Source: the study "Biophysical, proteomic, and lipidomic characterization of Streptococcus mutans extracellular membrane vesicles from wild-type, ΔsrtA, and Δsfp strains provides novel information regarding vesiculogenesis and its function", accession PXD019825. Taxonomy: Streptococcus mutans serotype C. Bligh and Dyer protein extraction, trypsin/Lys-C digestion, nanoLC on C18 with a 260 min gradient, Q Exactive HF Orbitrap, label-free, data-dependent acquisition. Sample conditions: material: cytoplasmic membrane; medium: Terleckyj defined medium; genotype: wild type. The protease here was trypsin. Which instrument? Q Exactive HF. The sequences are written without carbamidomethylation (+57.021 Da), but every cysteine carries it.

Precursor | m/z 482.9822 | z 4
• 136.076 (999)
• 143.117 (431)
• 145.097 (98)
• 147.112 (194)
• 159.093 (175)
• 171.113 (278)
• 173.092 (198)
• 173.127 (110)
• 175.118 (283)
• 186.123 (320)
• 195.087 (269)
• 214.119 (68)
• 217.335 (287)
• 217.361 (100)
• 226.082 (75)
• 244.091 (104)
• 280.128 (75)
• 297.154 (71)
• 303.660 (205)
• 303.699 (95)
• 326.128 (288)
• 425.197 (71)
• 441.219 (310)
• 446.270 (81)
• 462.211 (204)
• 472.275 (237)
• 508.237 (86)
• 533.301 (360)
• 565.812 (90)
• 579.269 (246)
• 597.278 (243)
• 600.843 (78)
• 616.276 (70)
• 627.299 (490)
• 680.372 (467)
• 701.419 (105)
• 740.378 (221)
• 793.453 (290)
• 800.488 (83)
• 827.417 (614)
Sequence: GHMVTAYENVSLWHER
How sure: 99%
Lower-ranked matches: -
PTMs: none | Protein match: Adenylosuccinate lyase (purB, P72478) | Protein positions: 286-301 | Organism: Streptococcus mutans | Observed mass: 1927.900 Da | Order not shown by the fragments: G1-H2, T5-A6, Y7-V10, H14-E15
Assigned peaks: 136.076 imm(Y) | 145.097 internal TA-CO | 159.093 imm(W) | 173.092 internal TA | 175.118 y1+ | 195.087 b2+ | 214.119 internal NV | 226.082 internal EN-H2O | 244.091 internal EN | 326.128 b3+ | 425.197 b4+ | 441.219 y3+ | 508.237 b5-H2O+ | 579.269 b6-H2O+ | 597.278 b6+ | 627.299 y4+ | 740.378 y5+ | 827.417 y6+
Likely interfering peptide: GKDWEITAEVVTKPEVK (4+, m/z 483.01): 147.112 y1+ | 186.123 b2+ | 472.275 y4+ | 616.276 b5+ | 701.419 y6+ | 800.488 y7+